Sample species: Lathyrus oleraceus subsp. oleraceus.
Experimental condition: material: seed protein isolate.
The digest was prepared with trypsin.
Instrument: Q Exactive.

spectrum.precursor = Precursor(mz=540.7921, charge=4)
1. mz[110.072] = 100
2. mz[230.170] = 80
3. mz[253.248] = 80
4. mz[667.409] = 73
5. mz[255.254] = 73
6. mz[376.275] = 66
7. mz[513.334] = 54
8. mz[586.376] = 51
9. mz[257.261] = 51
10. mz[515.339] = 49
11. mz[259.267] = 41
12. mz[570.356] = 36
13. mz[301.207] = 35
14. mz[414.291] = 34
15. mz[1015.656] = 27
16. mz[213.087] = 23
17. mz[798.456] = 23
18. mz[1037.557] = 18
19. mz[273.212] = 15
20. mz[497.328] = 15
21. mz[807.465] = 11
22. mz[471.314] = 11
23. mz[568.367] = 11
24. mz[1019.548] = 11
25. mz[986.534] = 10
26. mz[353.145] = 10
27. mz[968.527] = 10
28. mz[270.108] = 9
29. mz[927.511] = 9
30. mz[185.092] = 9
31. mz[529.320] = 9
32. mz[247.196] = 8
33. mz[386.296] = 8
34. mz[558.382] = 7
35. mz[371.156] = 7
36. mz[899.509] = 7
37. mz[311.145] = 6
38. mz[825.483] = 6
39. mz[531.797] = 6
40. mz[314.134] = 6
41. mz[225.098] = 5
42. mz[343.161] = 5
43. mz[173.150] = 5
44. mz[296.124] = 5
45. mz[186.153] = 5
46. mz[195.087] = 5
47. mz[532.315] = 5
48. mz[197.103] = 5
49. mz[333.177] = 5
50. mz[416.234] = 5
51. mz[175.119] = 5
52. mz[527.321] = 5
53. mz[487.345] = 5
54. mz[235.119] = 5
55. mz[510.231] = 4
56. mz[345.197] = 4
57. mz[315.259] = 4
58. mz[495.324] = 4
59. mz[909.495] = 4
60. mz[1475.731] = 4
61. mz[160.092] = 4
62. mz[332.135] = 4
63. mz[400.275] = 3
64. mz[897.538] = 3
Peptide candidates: {"(+229.16)-ALTAPDTSHPN(+0.98)GTPGHK(+229.16)": 0.95}
Mods: a TMT 6/10/11-plex tag on the N-terminus, deamidation on N11 and a TMT 6/10/11-plex tag on K17; Error: +0.7 ppm; Matched intensity: 67%; Source protein: Peroxygenase (KIW84_063752, A0A9D4W9R0); Species: Pisum sativum; Observed mass: 2159.139 Da; Order taken from the database: P5-D6, P10-N11, G12-T13
Fragment matches:
1. mz[110.072] = 100 (imm(H))
2. mz[230.170] = 80 (cleaved tag)
3. mz[253.248] = 80 (n/a)
4. mz[667.409] = 73 (y4)
5. mz[255.254] = 73 (n/a)
6. mz[376.275] = 66 (y1)
7. mz[513.334] = 54 (y2)
8. mz[586.376] = 51 (b4)
9. mz[257.261] = 51 (n/a)
10. mz[515.339] = 49 (b3)
11. mz[259.267] = 41 (n/a)
12. mz[570.356] = 36 (y3)
13. mz[301.207] = 35 (b1)
14. mz[414.291] = 34 (b2)
15. mz[1015.656] = 27 (n/a)
16. mz[213.087] = 23 (internal PD)
17. mz[798.456] = 23 (b6)
18. mz[1037.557] = 18 (y8)
19. mz[273.212] = 15 (a1)
20. mz[497.328] = 15 (b3-H2O)
21. mz[807.465] = 11 (y6-H2O)
22. mz[471.314] = 11 (n/a)
23. mz[568.367] = 11 (b4-H2O)
24. mz[1019.548] = 11 (y8-H2O)
25. mz[986.534] = 10 (b8)
26. mz[353.145] = 10 (n/a)
27. mz[968.527] = 10 (b8-H2O)
28. mz[270.108] = 9 (internal PN(+0.98)G)
29. mz[927.511] = 9 (n/a)
30. mz[185.092] = 9 (internal PD-CO)
31. mz[529.320] = 9 (n/a)
32. mz[247.196] = 8 (n/a)
33. mz[386.296] = 8 (a2)
34. mz[558.382] = 7 (a4)
35. mz[371.156] = 7 (internal PN(+0.98)GT)
36. mz[899.509] = 7 (b7)
37. mz[311.145] = 6 (n/a)
38. mz[825.483] = 6 (y6)
39. mz[531.797] = 6 (n/a)
40. mz[314.134] = 6 (internal PDT)
41. mz[225.098] = 5 (internal SH)
42. mz[343.161] = 5 (n/a)
43. mz[173.150] = 5 (n/a)
44. mz[296.124] = 5 (internal PDT-H2O)
45. mz[186.153] = 5 (n/a)
46. mz[195.087] = 5 (internal GH)
47. mz[532.315] = 5 (n/a)
48. mz[197.103] = 5 (internal SH-CO)
49. mz[333.177] = 5 (n/a)
50. mz[416.234] = 5 (n/a)
51. mz[175.119] = 5 (n/a)
52. mz[527.321] = 5 (n/a)
53. mz[487.345] = 5 (a3)
54. mz[235.119] = 5 (internal HP)
55. mz[510.231] = 4 (n/a)
56. mz[345.197] = 4 (n/a)
57. mz[315.259] = 4 (n/a)
58. mz[495.324] = 4 (y2-H2O)
59. mz[909.495] = 4 (n/a)
60. mz[1475.731] = 4 (b13-H2O)
61. mz[160.092] = 4 (n/a)
62. mz[332.135] = 4 (n/a)
63. mz[400.275] = 3 (n/a)
64. mz[897.538] = 3 (n/a)